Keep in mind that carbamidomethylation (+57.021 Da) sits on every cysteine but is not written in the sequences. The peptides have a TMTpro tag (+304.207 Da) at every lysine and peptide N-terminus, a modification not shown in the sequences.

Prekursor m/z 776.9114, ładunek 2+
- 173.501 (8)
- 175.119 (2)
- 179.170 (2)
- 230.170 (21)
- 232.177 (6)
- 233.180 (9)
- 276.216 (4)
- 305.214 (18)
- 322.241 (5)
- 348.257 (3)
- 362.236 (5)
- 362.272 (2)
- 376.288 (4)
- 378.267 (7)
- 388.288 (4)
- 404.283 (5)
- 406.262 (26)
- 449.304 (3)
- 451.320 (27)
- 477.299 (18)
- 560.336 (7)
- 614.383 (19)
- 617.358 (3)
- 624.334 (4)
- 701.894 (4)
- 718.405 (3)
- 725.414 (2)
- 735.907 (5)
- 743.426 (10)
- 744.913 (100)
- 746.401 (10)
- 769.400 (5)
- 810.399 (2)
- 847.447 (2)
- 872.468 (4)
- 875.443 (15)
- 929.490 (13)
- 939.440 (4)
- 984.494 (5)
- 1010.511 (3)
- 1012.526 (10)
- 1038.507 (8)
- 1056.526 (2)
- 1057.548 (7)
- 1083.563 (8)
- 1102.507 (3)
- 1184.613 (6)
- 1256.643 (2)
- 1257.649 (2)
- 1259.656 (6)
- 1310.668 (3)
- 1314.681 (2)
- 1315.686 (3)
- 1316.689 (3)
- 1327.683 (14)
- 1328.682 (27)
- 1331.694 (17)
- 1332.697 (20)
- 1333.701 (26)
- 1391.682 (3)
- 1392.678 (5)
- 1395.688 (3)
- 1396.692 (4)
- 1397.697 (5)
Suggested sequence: TAM[+15.9949]GEEYK
Estimated probability: 0.99
Chemical formula: C55[13C]14H111N11[15N]4O22S; Calculated monoisotopic mass: 1551.8100 Da; Precursor mass error: -1.1 ppm; Matched intensity: 54%; Bond coverage: 7 of 7; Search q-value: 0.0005; Neutral mass: 1551.808 Da; Residues whose order the peaks leave open: none
Annotated peaks:
- 173.501 (8) ?
- 175.119 (2) ?
- 179.170 (2) ?
- 230.170 (21) ?
- 232.177 (6) ?
- 233.180 (9) ?
- 276.216 (4) ?
- 305.214 (18) whole tag
- 322.241 (5) ?
- 348.257 (3) ?
- 362.236 (5) ?
- 362.272 (2) ?
- 376.288 (4) ?
- 378.267 (7) a1+
- 388.288 (4) ?
- 404.283 (5) ?
- 406.262 (26) b1+
- 449.304 (3) a2+
- 451.320 (27) y1+
- 477.299 (18) b2+
- 560.336 (7) b3-CH4SO+
- 614.383 (19) y2+
- 617.358 (3) b4-CH4SO+
- 624.334 (4) b3+
- 701.894 (4) ?
- 718.405 (3) ?
- 725.414 (2) y3-H2O+
- 735.907 (5) ?
- 743.426 (10) y3+
- 744.913 (100) parent-CH4SO++
- 746.401 (10) b5-CH4SO+
- 769.400 (5) ?
- 810.399 (2) b5+
- 847.447 (2) ?
- 872.468 (4) y4+
- 875.443 (15) b6-CH4SO+
- 929.490 (13) y5+
- 939.440 (4) b6+
- 984.494 (5) ?
- 1010.511 (3) ?
- 1012.526 (10) y6-CH4SO+
- 1038.507 (8) b7-CH4SO+
- 1056.526 (2) ?
- 1057.548 (7) ?
- 1083.563 (8) y7-CH4SO+
- 1102.507 (3) b7+
- 1184.613 (6) ?
- 1256.643 (2) ?
- 1257.649 (2) ?
- 1259.656 (6) ?
- 1310.668 (3) ?
- 1314.681 (2) ?
- 1315.686 (3) ?
- 1316.689 (3) ?
- 1327.683 (14) ?
- 1328.682 (27) ?
- 1331.694 (17) ?
- 1332.697 (20) ?
- 1333.701 (26) ?
- 1391.682 (3) ?
- 1392.678 (5) ?
- 1395.688 (3) ?
- 1396.692 (4) ?
- 1397.697 (5) ?

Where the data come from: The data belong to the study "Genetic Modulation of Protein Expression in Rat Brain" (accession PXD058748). The analysed material came from Rattus norvegicus. The sample: material: whole brain. Digest: trypsin. Acquisition: HCD on Orbitrap Fusion.